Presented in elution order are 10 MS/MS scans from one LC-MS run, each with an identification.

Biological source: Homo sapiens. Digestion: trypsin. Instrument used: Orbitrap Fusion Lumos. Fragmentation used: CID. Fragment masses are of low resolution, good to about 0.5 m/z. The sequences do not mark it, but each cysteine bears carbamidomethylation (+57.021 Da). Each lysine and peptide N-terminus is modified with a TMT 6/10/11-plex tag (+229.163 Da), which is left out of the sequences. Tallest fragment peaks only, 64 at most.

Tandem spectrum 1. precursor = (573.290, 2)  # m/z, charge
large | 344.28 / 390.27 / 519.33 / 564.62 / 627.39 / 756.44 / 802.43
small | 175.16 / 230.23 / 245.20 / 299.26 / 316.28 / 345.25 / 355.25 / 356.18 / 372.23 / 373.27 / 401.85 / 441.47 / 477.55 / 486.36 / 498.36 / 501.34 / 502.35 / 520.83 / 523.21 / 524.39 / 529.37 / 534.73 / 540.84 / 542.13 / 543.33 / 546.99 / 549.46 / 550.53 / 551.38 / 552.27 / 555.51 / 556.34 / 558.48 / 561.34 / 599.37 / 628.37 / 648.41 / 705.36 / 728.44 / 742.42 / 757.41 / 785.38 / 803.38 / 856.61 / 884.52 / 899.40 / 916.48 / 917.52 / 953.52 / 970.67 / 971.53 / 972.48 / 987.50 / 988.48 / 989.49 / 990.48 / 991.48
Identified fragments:
y1: 175.16
y2-NH3: 245.20
a1: 316.28
b1: 344.28
y3-H2O: 372.23
y3: 390.27
b2: 441.47
b3: 498.36
y4-H2O: 501.34
y4: 519.33
p-H2O^2: 564.62
a4: 599.37
b4: 627.39
b4 M+1: 628.37
y6: 705.36
a5: 728.44
b5: 756.44
b5 M+1: 757.41
y7-NH3: 785.38
y7: 802.43
y7 M+1: 803.38
b6: 884.52
b7-H2O: 953.52
b7: 971.53
b7 M+1: 972.48
Call: NPGEEQSR (high)

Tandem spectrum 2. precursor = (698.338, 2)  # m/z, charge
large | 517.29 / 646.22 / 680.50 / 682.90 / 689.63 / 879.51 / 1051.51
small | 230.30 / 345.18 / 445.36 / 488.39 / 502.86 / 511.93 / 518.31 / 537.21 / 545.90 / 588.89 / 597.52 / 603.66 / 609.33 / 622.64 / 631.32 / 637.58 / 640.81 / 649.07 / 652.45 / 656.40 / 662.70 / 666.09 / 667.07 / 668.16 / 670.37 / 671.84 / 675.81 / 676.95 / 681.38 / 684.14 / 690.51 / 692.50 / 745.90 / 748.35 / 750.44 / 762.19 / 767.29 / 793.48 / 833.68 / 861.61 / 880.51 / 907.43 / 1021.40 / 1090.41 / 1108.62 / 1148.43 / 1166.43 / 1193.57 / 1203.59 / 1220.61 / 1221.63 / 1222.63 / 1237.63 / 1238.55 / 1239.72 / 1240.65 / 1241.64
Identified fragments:
b1: 345.18
b3: 517.29
b3 M+1: 518.31
b4: 646.22
p-H2O^2: 689.63
y6: 750.44
b5: 793.48
y7: 879.51
y7 M+1: 880.51
b6: 907.43
b7: 1021.40
y9: 1051.51
b8-H2O: 1090.41
b8: 1108.62
a9: 1193.57
b9-H2O: 1203.59
b9: 1221.63
b9 M+1: 1222.63
Call: DGDEFNNSIR (high)

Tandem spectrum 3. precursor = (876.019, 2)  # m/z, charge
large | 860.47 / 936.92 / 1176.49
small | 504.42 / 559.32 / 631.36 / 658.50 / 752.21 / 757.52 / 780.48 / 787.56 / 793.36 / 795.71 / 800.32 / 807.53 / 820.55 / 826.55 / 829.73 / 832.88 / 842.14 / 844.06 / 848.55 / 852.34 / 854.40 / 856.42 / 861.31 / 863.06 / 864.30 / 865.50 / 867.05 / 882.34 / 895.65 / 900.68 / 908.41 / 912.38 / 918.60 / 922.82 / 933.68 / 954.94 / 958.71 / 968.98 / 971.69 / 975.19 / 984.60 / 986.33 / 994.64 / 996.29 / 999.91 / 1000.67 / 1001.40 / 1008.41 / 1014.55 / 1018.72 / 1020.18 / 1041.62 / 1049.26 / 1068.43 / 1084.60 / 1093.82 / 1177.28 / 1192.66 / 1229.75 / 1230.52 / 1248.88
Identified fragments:
y2: 504.42
b3: 559.32
b4: 658.50
b5: 757.52
y4: 780.48
b6: 856.42
p-H2O^2: 867.05
y5: 895.65
b7: 971.69
y6: 994.64
b8: 1084.60
y8: 1192.66
b9-H2O: 1229.75
Call: SLEVVVDLYQK (high)

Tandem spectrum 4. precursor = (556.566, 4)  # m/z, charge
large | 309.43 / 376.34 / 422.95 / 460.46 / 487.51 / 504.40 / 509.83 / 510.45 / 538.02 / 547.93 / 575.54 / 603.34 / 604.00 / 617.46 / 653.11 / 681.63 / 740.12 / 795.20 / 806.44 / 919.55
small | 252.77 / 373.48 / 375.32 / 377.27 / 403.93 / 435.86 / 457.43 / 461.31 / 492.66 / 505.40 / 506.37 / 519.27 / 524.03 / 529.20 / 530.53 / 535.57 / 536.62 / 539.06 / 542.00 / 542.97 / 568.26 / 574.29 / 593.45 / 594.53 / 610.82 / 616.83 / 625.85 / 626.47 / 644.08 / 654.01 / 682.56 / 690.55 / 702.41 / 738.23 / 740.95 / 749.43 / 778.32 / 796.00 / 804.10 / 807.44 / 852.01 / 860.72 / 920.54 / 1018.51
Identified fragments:
y2^2: 252.77
y3^2: 309.43
y4^2: 373.48
y1: 376.34
y1 M+1: 377.27
b5^2: 403.93
y5^2: 422.95
b2: 457.43
b6^2: 460.46
y6^2: 487.51
y2: 504.40
y2 M+1: 505.40
b7^2: 509.83
y7^2: 538.02
b8^2: 575.54
y8-H2O^2: 594.53
y8^2: 603.34
b9-H2O^2: 616.83
y3: 617.46
b9^2: 625.85
y9-H2O^2: 644.08
y9^2: 653.11
b10-H2O^2: 681.63
b10^2: 690.55
y11^2: 738.23
b11^2: 740.12
b4: 749.43
b12^2: 804.10
b5: 806.44
b5 M+1: 807.44
b13^2: 860.72
b6: 919.55
b6 M+1: 920.54
b7: 1018.51
Call: NLYEGLVMTEVQIQK (high)

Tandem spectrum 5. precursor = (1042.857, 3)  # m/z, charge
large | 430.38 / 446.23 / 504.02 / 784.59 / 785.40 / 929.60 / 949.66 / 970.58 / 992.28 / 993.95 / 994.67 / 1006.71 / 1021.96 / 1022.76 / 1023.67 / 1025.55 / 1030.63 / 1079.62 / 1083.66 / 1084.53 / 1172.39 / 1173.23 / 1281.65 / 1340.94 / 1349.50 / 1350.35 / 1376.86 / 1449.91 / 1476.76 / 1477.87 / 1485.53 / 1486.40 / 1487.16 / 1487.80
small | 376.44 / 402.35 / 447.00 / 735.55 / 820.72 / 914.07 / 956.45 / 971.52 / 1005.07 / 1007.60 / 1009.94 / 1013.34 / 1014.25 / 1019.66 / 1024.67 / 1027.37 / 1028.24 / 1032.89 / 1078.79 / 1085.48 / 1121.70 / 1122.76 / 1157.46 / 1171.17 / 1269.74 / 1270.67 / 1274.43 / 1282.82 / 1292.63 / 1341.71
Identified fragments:
y1: 376.44
a2: 402.35
b2: 430.38
y5^2: 504.02
b5: 784.59
b5 M+1: 785.40
y3: 820.72
y11^2: 929.60
b6: 970.58
b6 M+1: 971.52
b13-H2O^2: 994.67
y5: 1006.71
y5 M+1: 1007.60
y12^2: 1022.76
b7: 1083.66
y6: 1121.70
y14^2: 1172.39
b8: 1269.74
b8 M+1: 1270.67
y7: 1281.65
y7 M+1: 1282.82
y17^2: 1349.50
y8-H2O: 1449.91
Call: SLPQEWLWCETWCDDASKK (high)

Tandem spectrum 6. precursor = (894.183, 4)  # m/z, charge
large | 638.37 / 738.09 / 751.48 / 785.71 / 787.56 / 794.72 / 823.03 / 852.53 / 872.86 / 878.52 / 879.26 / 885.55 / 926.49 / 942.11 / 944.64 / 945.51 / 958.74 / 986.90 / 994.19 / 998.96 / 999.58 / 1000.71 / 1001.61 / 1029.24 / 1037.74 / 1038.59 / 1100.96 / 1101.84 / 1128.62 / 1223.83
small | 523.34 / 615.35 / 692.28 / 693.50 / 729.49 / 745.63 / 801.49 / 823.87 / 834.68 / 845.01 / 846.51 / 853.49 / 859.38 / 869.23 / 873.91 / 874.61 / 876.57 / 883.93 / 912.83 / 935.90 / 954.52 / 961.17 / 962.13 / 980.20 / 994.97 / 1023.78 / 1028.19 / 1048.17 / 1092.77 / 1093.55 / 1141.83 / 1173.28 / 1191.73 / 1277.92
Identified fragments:
y8^2: 615.35
b4: 638.37
y4: 693.50
y10^2: 738.09
b5: 751.48
y11^2: 787.56
y12^2: 823.03
b6: 852.53
b6 M+1: 853.49
y22^3: 942.11
y14^2: 944.64
y6: 945.51
y15^2: 994.19
b24^3: 998.96
b7: 999.58
y16^2: 1037.74
b8: 1128.62
b19^2: 1173.28
y19^2: 1223.83
Call: GFGFITFEDEQSVDQAVNMHFHDIM[Oxidation]GK (high)

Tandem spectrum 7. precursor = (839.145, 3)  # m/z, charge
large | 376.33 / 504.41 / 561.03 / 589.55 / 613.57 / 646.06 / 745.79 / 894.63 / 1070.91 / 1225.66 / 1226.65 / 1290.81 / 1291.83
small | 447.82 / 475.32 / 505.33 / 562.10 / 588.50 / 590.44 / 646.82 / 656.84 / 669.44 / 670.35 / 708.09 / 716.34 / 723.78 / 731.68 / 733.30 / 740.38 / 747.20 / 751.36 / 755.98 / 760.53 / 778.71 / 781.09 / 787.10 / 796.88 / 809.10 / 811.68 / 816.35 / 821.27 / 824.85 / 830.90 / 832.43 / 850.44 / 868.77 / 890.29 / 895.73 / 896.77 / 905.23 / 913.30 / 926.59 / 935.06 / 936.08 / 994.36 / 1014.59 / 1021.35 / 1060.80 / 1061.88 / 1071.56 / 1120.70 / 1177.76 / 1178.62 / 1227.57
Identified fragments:
y1: 376.33
y2: 475.32
b7^2: 504.41
b8^2: 561.03
y3: 588.50
b9^2: 589.55
y8^2: 613.57
b10^2: 646.06
b4: 669.44
b4 M+1: 670.35
y12^2: 811.68
y5: 850.44
b6: 894.63
b6 M+1: 895.73
b16^2: 1021.35
b17^2 or y17-H2O^2: 1070.91
b8: 1120.70
b9: 1177.76
y8: 1225.66
y8 M+1: 1226.65
b10: 1290.81
b10 M+1: 1291.83
Call: QPVDPQLLGIPDYFDIVK (high)

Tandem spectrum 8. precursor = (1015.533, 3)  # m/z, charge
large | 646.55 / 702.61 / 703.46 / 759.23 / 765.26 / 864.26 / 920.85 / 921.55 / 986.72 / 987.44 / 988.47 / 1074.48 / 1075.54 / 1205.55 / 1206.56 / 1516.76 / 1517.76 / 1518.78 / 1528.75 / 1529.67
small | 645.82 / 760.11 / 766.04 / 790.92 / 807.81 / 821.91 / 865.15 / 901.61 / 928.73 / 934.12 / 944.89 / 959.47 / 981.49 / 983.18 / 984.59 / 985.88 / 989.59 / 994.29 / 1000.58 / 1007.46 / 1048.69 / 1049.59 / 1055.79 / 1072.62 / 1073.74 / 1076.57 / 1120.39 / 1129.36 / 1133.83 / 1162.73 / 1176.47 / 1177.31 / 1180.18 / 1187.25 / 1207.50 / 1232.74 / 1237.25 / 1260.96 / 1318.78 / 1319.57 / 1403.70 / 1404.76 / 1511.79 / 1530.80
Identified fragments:
b12^2: 759.23
y13^2: 765.26
y14^2: 821.91
b14^2: 864.26
b7: 901.61
b15^2: 920.85
y8: 987.44
y8 M+1: 988.47
y18^2: 1072.62
y9: 1074.48
y9 M+1: 1075.54
y19^2: 1129.36
b9: 1162.73
y10: 1205.55
y21^2: 1206.56
y22-H2O^2: 1232.74
b11: 1403.70
b11 M+1: 1404.76
b12: 1516.76
y13: 1528.75
Call: EFGAGPLFNQILPLLMSPTLEDQER (high)

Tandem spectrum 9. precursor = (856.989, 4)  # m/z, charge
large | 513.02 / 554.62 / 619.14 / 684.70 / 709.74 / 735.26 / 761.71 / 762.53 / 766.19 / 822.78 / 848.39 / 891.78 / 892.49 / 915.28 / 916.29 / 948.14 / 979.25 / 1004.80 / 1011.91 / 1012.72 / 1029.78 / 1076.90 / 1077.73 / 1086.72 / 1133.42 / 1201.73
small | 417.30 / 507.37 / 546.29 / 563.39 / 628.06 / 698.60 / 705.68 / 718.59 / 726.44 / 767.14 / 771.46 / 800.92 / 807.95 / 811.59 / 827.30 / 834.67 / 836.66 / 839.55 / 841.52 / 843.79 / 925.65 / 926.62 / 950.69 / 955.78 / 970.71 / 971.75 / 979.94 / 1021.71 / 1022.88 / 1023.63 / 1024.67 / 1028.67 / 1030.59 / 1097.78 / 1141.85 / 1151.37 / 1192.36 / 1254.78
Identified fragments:
b7^2: 513.02
b4: 698.60
y3: 718.59
y10^2: 766.19
b5: 811.59
y11^2: 822.78
b14^2: 891.78
y13^2: 915.28
b6: 925.65
b15^2: 948.14
y14^2: 979.25
b16^2: 1004.80
b7: 1024.67
y15^2: 1029.78
b9: 1254.78
Call: IIELLNVTELTQNALINDELVEWKR (high)

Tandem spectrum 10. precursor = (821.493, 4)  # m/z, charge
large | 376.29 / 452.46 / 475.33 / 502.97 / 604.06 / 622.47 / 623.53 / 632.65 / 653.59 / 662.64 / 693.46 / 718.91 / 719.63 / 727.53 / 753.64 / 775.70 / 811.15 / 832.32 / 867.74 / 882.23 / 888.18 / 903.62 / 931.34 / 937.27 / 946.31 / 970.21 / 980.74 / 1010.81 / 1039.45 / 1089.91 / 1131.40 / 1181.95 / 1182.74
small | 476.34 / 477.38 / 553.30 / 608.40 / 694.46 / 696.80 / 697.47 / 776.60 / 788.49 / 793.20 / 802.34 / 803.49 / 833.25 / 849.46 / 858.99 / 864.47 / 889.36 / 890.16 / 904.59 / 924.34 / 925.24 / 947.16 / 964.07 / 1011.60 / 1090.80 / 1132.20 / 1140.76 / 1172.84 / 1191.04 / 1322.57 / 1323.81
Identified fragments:
y1: 376.29
y6^2: 452.46
y2: 475.33
y2 M+1: 476.34
y7^2: 502.97
y9^2: 604.06
y3: 622.47
y3 M+1: 623.53
y4: 693.46
y4 M+1: 694.46
b5: 727.53
y12^2: 753.64
b13^2: 775.70
y5-H2O: 788.49
y13^2: 811.15
b14^2: 832.32
y14^2: 867.74
y6: 903.62
y6 M+1: 904.59
y15^2: 924.34
b16-H2O^2: 937.27
b16^2: 946.31
y16^2: 980.74
b17^2: 1010.81
b18^2: 1039.45
b19^2: 1089.91
b20-H2O^2: 1131.40
b21^2: 1191.04
b11: 1323.81
Call: VVLSVPAEVTVILLDIEGTTTPIAFVK (high)